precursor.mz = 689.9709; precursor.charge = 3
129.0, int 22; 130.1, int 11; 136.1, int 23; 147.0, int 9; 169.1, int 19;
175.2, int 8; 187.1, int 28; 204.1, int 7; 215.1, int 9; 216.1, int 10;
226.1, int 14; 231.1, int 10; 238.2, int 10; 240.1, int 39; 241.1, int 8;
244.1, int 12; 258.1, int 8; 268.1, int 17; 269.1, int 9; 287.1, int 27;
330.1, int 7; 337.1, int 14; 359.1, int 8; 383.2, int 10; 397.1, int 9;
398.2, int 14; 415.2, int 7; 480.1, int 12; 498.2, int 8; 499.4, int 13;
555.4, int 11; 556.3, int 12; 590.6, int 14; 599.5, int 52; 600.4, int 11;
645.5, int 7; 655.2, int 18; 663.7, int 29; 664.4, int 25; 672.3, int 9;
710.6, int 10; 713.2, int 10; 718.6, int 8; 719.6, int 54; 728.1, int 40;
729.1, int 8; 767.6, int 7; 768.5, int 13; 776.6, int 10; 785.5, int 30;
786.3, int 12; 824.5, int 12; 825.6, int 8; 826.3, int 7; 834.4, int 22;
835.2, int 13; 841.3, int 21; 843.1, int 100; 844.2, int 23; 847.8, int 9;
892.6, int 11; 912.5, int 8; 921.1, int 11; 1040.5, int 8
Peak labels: y1+ +K = 147.0, y12++ = 713.2, y14++ +DQ = 834.4, b2+ +EG = 187.1, y1-H2O+ = 129.0, y2-H3PO4+ = 216.1, y3-H3PO4+ = 287.1, y4-H3PO4+ = 415.2, y8-H3PO4+ = 841.3, y9-H3PO4++ = 499.4, y11-H3PO4++ = 599.5, y13-H3PO4++ = 728.1, y14-H3PO4++ = 785.5, y17-H3PO4++ = 921.1, b2-H2O+ = 169.1, b3-H2O+ = 268.1, b4-H2O+ = 383.2, b5-H2O+ = 498.2, b17-H3PO4++ = 912.5, a3+ = 258.1
Sequences that fit:
  EGVDDQESLRPSNQQAS[Phospho]K | 95%
Formula: C79H131N26O37P | Calculated monoisotopic mass: 2066.8906 Da | Precursor mass error: +0.1 ppm | Source protein: Secretogranin-1 (Chgb, P16014) | Protein's organism: Mus musculus | Measured neutral mass: 2066.891 Da | Residues whose order the peaks leave open: E1-G2, V3-D4, D5-Q6, E7-S17

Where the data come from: The origin of the sample is Mus musculus. Which instrument? Orbitrap Fusion Lumos. MS2 resolution: low (0.5 m/z tolerance).